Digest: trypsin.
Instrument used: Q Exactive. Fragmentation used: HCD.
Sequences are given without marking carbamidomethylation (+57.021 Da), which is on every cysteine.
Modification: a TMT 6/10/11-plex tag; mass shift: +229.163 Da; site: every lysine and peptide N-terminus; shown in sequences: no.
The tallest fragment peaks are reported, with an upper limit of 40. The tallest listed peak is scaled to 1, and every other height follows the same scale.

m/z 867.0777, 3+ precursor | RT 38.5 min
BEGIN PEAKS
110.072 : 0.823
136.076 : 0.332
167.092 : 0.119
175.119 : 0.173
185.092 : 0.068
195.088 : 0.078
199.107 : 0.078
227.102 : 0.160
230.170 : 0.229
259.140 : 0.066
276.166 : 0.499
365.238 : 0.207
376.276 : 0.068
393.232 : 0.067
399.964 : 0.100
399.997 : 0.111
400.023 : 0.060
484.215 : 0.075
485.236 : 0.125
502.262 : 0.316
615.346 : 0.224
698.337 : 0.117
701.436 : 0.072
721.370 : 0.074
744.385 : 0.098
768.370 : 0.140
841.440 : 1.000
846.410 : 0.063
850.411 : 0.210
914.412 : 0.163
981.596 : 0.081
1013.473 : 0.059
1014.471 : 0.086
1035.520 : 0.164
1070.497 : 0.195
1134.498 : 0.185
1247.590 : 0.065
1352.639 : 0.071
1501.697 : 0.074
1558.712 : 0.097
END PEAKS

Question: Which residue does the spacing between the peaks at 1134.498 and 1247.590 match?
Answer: The residue mass of leucine or isoleucine (L/I) is 113.084, which matches the gap of 113.092.

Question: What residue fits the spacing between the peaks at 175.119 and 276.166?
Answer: The observed gap, 101.047, agrees with the residue mass of threonine (T), 101.048.

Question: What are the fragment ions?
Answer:
110.072  H immonium
136.076  Y immonium
167.092  internal GH-CO
175.119  y1
195.088  internal GH
199.107  internal PE-CO
227.102  internal PE
230.170  whole tag
259.140  y2-NH3
276.166  y2
365.238  a1
393.232  b1
485.236  y4-NH3
502.262  y4
615.346  y5
698.337  b4
721.370  b5-CH4SO
744.385  y6
841.440  y7
850.411  b6-CH4SO
914.412  b6
1013.473  b7-CH4SO
1035.520  y9
1070.497  b8-CH4SO
1134.498  b8
1247.590  b9
1352.639  y12

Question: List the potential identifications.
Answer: YM[Oxidation]SASEYGITTDGHPEIPETR (almost certain, 99%)

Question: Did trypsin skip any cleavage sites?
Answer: The peptide contains none.

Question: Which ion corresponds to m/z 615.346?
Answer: The signal at m/z 615.346 is annotated y5: the last 5 residues (IPETR), charge 1+.

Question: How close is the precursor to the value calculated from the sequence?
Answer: Taking 867.0776 as the calculated m/z, the error equals +0.1 ppm.